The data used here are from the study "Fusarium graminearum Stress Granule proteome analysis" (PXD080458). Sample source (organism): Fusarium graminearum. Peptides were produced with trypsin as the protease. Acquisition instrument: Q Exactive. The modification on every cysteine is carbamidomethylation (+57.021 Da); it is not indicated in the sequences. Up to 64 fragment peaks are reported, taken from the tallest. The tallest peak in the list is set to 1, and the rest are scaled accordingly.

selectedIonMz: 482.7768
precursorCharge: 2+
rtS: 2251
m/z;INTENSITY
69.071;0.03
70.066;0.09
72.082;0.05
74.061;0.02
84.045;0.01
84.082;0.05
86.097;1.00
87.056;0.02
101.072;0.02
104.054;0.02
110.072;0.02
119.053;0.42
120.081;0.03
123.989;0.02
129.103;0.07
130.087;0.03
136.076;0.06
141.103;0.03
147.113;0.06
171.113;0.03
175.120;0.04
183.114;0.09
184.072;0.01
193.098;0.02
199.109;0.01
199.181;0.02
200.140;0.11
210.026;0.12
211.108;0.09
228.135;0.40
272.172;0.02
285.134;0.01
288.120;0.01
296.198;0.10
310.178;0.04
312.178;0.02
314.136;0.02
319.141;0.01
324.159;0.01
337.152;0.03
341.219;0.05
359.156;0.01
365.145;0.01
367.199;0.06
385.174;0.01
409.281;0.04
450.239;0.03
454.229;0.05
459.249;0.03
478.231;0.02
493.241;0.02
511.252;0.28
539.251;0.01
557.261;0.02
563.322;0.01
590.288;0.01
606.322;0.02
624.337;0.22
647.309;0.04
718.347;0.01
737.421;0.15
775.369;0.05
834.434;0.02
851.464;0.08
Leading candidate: INILGSGYK (firm, 99%)
Modified residues: none
Formula: C44H73N11O13
Theoretical neutral mass: 963.5389 Da
Error: +0.1 ppm
Matched intensity: 64%
Bonds covered: 8 of 8
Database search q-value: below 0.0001
Order taken from the database: none
Ions assigned: 84.082 -> immonium K-NH3, 86.097 -> immonium L/I, 87.056 -> immonium N, 129.103 -> y1-H2O, 130.087 -> y1-NH3, 136.076 -> immonium Y, 147.113 -> y1, 171.113 -> int(LG), 200.140 -> a2, 211.108 -> b2-NH3, 228.135 -> b2, 310.178 -> y2, 341.219 -> b3, 365.145 -> int(GSGY), 367.199 -> y3, 454.229 -> y4, 493.241 -> y5-H2O, 511.252 -> y5, 606.322 -> y6-H2O, 624.337 -> y6, 737.421 -> y7, 834.434 -> y8-NH3, 851.464 -> y8